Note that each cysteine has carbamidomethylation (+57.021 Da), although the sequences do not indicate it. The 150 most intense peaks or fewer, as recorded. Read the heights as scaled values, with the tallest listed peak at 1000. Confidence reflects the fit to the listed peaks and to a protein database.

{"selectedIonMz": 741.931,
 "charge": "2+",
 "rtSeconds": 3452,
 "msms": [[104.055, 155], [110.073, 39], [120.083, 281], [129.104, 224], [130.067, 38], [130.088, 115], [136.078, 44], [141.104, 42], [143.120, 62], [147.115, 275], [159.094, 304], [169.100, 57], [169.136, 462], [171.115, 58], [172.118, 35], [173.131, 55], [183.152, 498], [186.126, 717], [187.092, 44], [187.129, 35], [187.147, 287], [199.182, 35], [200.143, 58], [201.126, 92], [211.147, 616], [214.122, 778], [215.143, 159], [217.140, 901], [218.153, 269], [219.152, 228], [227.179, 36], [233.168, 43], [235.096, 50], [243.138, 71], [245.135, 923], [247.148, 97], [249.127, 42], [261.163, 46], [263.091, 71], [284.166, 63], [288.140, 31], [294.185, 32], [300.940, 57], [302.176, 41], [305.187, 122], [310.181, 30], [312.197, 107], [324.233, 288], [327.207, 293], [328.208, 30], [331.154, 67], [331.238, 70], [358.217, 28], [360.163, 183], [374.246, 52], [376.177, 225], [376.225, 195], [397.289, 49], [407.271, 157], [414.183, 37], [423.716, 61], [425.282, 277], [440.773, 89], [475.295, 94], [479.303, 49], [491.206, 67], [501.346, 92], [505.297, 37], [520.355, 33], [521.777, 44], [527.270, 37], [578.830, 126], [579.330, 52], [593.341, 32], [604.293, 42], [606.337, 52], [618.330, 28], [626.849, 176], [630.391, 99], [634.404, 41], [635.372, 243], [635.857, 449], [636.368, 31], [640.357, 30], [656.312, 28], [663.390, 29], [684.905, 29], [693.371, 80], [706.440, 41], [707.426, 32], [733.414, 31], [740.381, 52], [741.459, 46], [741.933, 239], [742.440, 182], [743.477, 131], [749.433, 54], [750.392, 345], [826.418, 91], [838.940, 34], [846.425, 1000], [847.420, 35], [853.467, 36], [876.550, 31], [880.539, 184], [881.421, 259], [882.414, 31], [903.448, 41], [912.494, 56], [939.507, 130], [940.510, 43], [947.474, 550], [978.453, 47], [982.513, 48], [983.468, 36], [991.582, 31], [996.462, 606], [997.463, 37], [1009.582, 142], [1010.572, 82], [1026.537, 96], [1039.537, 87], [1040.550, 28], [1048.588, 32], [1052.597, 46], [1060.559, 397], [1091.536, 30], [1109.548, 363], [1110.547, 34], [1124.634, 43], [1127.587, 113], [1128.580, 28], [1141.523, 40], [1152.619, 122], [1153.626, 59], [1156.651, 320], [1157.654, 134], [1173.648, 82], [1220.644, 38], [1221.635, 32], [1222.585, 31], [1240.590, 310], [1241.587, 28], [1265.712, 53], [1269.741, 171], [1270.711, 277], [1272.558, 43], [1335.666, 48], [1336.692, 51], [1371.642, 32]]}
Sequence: NVIFEHLEGLIAK
How sure: high, 99%
Mods: none | Elemental formula: C69H111N17O19 | Calculated monoisotopic mass: 1481.8242 Da | Matched intensity: 29% | Observed mass: 1481.847 Da | Order not fixed by the main ion series: H6-L7
Matched peaks: {"110.073": "immonium H", "120.083": "immonium F", "129.104": "y1-H2O", "130.088": "y1-NH3", "147.115": "y1", "186.126": "a2", "187.129": "a2 13C", "200.143": "y2-H2O", "201.126": "y2-NH3", "214.122": "b2", "218.153": "y2", "310.181": "b3-NH3", "327.207": "b3", "328.208": "b3 13C", "331.238": "y3", "414.183": "int FEH", "440.773": "y8++", "501.346": "y5", "505.297": "y9++", "527.270": "int IFEH", "578.830": "y10++", "579.330": "y10++ 13C", "630.391": "y6", "635.372": "y11++", "684.905": "y12++", "733.414": "p-NH3++", "741.933": "p++", "742.440": "p++ 13C", "853.467": "b7", "880.539": "y8", "982.513": "b8", "1009.582": "y9", "1039.537": "b9", "1040.550": "b9 13C", "1152.619": "b10", "1153.626": "b10 13C", "1156.651": "y10", "1157.654": "y10 13C", "1265.712": "b11", "1269.741": "y11"}
Likely also present: LMMLDMGSMVAGTK, charge 2, m/z 742.86; its peaks: b2 245.135, y3 305.187, b3 376.177, y4 376.225, y5 475.295, b5 604.293, y6 606.337, y7 693.371, y8 750.392, y10 996.462, y11 1109.548, y12 1240.590, y13 1371.642

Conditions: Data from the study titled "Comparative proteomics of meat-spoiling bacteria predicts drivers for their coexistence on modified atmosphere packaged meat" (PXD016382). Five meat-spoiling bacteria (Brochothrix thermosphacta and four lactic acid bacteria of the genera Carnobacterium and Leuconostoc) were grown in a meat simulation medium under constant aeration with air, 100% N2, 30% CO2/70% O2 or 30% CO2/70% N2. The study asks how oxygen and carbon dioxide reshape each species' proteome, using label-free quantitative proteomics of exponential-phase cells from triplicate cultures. Experimental condition: material: bacterial cells; medium: meat simulation medium; time: exponential growth phase. The enzyme used for digestion was trypsin. Spectra from Q Exactive HF-X, fragmentation method HCD.